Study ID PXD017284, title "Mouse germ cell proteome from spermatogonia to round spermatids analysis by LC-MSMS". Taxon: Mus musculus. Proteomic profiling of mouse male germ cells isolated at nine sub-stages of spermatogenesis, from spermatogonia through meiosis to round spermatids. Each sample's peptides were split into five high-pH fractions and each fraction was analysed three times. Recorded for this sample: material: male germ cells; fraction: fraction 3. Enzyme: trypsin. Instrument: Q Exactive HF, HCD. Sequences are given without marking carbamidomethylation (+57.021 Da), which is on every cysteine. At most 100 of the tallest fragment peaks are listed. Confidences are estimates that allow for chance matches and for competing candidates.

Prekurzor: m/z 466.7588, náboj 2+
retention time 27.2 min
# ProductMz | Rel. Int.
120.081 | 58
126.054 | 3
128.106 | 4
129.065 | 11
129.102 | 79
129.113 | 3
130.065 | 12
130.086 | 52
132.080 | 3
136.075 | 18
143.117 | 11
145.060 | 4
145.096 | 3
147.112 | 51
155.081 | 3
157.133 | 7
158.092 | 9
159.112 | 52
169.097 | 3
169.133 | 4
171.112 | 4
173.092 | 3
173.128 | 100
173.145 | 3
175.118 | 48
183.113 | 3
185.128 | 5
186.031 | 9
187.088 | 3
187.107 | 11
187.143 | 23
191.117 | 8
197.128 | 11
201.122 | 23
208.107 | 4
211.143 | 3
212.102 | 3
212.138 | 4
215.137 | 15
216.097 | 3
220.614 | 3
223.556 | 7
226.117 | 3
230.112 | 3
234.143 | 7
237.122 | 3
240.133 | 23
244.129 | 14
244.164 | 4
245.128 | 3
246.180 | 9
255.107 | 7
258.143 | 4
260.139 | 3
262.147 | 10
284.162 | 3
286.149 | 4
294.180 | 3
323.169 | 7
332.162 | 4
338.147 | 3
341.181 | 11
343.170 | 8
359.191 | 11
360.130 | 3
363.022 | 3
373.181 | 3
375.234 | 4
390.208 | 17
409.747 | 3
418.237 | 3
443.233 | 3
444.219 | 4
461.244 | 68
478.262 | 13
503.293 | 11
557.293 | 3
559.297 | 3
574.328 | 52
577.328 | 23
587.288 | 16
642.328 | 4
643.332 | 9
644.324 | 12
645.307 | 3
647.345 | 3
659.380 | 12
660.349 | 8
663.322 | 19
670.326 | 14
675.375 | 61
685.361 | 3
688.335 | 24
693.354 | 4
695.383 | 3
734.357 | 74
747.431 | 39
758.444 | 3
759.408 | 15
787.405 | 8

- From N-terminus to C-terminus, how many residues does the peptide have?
  Residue count: 9.

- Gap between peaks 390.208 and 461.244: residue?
  Between the peaks lies a gap of 71.036, matching alanine (A), for which the residue mass is 71.037.

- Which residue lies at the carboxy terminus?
  R, arginine.

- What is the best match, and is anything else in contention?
  GSLTLASQR (almost certain, 99%)

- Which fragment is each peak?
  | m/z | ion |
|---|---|
| 461.244 | y4 |
| 675.375 | y6 |
| 574.328 | y5 |
| 175.118 | y1 |
| 240.133 | b3-H2O |
| 390.208 | y3 |
| 341.181 | b4-H2O |
| 359.191 | b4 |
| 158.092 | y1-NH3 |
| 258.143 | b3 |
| 145.060 | b2 |
| 286.149 | y2-NH3 |
| 444.219 | y4-NH3 |
| 373.181 | y3-NH3 |
| 443.233 | y4-H2O |
| 129.113 | immonium R |

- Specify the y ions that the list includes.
  y1, y3, y4, y5 and y6.